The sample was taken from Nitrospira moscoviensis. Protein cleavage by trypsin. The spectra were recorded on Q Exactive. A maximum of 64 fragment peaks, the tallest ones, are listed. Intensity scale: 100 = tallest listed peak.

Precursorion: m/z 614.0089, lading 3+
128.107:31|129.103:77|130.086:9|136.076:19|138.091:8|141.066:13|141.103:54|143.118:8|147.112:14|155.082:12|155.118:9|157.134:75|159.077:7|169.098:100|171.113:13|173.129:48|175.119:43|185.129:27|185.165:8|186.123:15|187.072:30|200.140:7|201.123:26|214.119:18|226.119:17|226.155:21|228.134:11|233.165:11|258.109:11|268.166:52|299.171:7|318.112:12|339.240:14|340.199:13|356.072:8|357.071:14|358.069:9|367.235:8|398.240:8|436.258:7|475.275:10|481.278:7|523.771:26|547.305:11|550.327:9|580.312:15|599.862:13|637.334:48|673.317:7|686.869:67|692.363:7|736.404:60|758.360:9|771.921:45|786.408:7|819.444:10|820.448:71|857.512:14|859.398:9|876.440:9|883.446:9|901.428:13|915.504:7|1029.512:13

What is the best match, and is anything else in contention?
VTPAVVNIAVTGGGEGSRR, probability 99%

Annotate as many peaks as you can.
y1 175.119; y4 475.275; y11 2+ 523.771; y12 2+ 580.312; y13 2+ 637.334; y14 2+ 686.869; y15 2+ 736.404; y16 2+ 771.921; y17 2+ 820.448; y17 3+ 547.305; b2 201.123; y8-NH3 758.360; y9-NH3 859.398; y11-NH3 1029.512; a2 173.129; int PAV 268.166; int NIA 299.171; int PAVV 367.235; int VNIA 398.240; int PAVVN 481.278